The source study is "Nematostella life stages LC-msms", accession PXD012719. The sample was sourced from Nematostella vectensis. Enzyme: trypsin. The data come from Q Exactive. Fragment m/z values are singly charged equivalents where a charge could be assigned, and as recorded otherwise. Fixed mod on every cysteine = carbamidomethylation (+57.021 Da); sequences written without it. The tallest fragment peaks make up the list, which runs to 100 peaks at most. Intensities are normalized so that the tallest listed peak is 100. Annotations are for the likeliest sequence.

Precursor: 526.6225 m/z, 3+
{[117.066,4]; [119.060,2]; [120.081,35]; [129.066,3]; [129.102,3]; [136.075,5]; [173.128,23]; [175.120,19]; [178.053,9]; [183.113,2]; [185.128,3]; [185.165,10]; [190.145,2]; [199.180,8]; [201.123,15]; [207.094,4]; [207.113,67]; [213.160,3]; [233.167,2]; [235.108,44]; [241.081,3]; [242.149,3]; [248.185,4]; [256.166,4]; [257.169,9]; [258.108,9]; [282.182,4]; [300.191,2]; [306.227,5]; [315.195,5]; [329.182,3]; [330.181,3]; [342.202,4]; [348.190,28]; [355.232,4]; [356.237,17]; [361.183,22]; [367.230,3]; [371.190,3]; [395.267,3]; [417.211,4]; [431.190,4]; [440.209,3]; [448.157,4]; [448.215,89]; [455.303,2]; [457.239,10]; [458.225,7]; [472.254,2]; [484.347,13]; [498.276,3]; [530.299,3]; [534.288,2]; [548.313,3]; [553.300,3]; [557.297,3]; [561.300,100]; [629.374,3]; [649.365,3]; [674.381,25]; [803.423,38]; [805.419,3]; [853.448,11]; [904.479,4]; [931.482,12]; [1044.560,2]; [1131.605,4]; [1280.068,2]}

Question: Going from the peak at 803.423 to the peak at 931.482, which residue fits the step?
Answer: The residue mass of glutamine (Q) is 128.059, which matches the gap of 128.059.

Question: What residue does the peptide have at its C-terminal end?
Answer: Arginine (R)

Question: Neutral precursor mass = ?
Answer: The calculation (m/z − 1.00728) × 3 returns 1576.846 Da.

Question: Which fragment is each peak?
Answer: y5 561.300, y4 448.215, a2 207.113, b2 235.108, y7 803.423, Imm-F 120.081, b3 348.190, y6 674.381, internal SL-CO 173.128, y3 361.183, y1 175.120, internal SL 201.123, y8 931.482, y8-H2O 2+ 457.239, internal LV-CO 185.165, internal QE 258.108, internal SLQE 458.225, b8 904.479, y10 1131.605, internal LVS-H2O 282.182, y4-NH3 431.190, y10-H2O 2+ 557.297, internal LQ 242.149, internal LQE 371.190, internal LV 213.160, b3-H2O 330.181, y6-NH3 2+ 329.182, b6-H2O 629.374, internal SL-H2O 183.113, y9 1044.560, b5 534.288, internal LVS 300.191

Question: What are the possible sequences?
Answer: SFLVSLQEIISGER
Conf.: firm, 99%

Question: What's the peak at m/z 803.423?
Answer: The ion observed at m/z 803.423 is y7. It represents the last 7 residues (EIISGER), charge 1+.